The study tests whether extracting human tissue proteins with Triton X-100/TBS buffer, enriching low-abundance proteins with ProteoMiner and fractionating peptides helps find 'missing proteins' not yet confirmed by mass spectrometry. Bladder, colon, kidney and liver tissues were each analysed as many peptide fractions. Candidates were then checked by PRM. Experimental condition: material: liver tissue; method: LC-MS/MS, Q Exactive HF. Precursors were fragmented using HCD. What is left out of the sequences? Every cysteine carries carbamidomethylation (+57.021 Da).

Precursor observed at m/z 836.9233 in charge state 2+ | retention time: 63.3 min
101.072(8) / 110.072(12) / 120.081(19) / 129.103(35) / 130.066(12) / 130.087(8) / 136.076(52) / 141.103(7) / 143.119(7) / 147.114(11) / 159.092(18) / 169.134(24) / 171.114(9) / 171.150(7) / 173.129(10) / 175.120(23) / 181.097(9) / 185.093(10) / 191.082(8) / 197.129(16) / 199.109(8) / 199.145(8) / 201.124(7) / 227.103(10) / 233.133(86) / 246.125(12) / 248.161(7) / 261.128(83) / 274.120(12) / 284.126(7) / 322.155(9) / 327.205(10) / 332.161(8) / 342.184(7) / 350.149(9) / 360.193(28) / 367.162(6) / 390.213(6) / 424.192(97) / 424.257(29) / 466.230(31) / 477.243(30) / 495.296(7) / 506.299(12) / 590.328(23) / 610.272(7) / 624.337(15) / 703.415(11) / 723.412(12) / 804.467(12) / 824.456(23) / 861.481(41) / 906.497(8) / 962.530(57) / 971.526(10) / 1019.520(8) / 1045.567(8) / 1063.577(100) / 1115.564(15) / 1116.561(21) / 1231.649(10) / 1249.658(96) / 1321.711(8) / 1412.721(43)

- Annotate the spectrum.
  y1: 175.120
y3: 390.213
y4: 477.243
y5: 590.328
y6: 703.415
y7: 804.467
y8: 861.481
y9: 962.530
y10: 1063.577
y11: 1249.658
y12: 1412.721
b2: 261.128
b3: 424.192
b4: 610.272
y10-H2O: 1045.567
y11-H2O: 1231.649
b2-CH4SO: 197.129
b3-CH4SO: 360.193
b9-CH4SO: 1019.520
a2: 233.133
int. IS-CO: 173.129
int. IS: 201.124
int. YW-CO: 322.155
int. YW: 350.149
immonium Q: 101.072
immonium Y: 136.076
immonium W: 159.092

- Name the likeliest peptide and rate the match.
  M[Oxidation]LYWTTGTIISSQR
Est. probability: 0.99

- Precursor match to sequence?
  The computed m/z is 836.9218; the error is therefore +1.8 ppm.

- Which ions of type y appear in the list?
  y1, y3, y4, y5, y6, y7, y8, y9, y10, y11 and y12.

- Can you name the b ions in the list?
  b2, b3 and b4.

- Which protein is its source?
  Epoxide hydrolase 1 (EPHX1, P07099), residues 359 to 372.